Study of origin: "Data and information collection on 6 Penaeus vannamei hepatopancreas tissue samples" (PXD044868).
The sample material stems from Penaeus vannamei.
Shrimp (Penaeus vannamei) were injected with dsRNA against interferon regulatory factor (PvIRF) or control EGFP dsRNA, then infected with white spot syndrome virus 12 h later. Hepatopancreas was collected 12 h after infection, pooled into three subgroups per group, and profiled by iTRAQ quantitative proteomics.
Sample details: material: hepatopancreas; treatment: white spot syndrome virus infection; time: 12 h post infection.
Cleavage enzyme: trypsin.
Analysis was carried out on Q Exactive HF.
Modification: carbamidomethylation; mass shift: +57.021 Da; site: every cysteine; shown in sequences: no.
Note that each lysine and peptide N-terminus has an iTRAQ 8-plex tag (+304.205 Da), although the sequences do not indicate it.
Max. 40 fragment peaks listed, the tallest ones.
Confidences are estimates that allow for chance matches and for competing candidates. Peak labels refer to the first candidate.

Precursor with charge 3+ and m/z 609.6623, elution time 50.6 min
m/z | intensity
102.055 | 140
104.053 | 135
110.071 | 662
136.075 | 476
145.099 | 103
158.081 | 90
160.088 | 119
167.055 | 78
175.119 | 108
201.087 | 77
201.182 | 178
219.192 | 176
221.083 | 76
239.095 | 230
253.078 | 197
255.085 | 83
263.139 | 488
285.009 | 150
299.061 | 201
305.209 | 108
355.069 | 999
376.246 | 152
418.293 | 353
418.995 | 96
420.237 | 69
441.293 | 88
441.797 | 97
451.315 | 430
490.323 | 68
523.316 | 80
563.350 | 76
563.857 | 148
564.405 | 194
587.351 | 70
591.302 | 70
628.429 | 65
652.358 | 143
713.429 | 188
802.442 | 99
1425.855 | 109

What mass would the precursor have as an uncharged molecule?
Neutral mass: 1825.965 Da; formula: (m/z − 1.00728) × 3.

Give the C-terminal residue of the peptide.
Lysine, K.

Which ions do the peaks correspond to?
102.055 immonium E, 104.053 immonium M, 136.075 immonium Y, 305.209 tag ion, 376.246 b1, 451.315 y1, 523.316 b2, 564.405 y2, 652.358 b3

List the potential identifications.
AFEM[+15.9949]AETYIK (98%)

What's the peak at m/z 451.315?
m/z 451.315 is identified as y1, representing the last residue (K), charge 1+.

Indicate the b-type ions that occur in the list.
b1, b2 and b3.